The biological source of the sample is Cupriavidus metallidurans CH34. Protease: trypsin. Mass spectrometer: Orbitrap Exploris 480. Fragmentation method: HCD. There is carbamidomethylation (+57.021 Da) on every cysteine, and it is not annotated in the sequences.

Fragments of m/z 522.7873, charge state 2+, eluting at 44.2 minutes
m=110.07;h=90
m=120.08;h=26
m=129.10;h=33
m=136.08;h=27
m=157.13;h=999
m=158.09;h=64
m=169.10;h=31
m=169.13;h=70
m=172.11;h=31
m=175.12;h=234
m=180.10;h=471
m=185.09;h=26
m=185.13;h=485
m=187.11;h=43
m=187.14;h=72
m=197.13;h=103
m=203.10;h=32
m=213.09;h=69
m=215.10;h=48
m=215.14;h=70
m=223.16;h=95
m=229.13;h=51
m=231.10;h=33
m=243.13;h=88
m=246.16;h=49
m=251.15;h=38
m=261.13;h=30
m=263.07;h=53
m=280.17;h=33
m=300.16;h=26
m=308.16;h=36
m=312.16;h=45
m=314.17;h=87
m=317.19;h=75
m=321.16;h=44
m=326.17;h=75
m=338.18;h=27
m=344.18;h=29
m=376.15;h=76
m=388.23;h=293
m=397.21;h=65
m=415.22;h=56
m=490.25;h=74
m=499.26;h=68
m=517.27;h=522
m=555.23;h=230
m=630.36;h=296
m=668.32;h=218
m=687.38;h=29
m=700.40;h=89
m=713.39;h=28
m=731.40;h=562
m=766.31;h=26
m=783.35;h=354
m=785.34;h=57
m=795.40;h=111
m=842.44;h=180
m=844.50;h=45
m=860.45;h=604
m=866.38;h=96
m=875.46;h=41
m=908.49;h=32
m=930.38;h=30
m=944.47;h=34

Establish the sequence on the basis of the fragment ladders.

Since the precursor at m/z 522.7873 has charge 2+, its neutral mass is 1043.560 Da.

Reading from the C-terminal end, the y series starts at water plus a proton (19.018):
y1 175.12: +156.10 = R
y2 246.16: +71.04 = A
y3 317.19: +71.03 = A
y4 388.23: +71.04 = A
y5 517.27: +129.04 = E
y6 630.36: +113.09 = L/I
y7 731.40: +101.04 = T
y8 860.45: +129.05 = E
Between the last y ion and the whole peptide (MH+): 184.12 = a gap that fits A + L/I (order open)

b series, N-terminal end first, starting from the mass of a proton (1.007):
b2 185.13: +184.12 = a gap that fits A + L/I (order open)
b3 314.17: +129.04 = E
b4 415.22: +101.05 = T

From these steps alone: [184.12]ETLEAAAR. Each L may be isoleucine.

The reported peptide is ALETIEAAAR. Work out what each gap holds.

184.12 Da is AL, whose residues add up to 184.121.
The peptide's calculated mass is 1043.561 Da.

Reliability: 99%
Labelled peaks:
157.13	a2
158.09	y1-NH3
175.12	y1
185.13	b2
187.14	int. TI-CO
197.13	int. TI-H2O
203.10	int. ET-CO
213.09	int. ET-H2O
215.14	int. TI
229.13	y2-NH3
231.10	int. ET
243.13	int. LE
246.16	y2
300.16	y3-NH3
314.17	b3
317.19	y3
326.17	int. LET-H2O
344.18	int. LET
388.23	y4
397.21	b4-H2O
415.22	b4
499.26	y5-H2O
517.27	y5
630.36	y6
713.39	y7-H2O
731.40	y7
842.44	y8-H2O
860.45	y8
Probable second peptide in the scan: LM[Oxidation]DLGCYR (2+), giving b2 261.13, y2 338.18, b3 376.15, y4 555.23, y5 668.32, y6 783.35, y7 930.38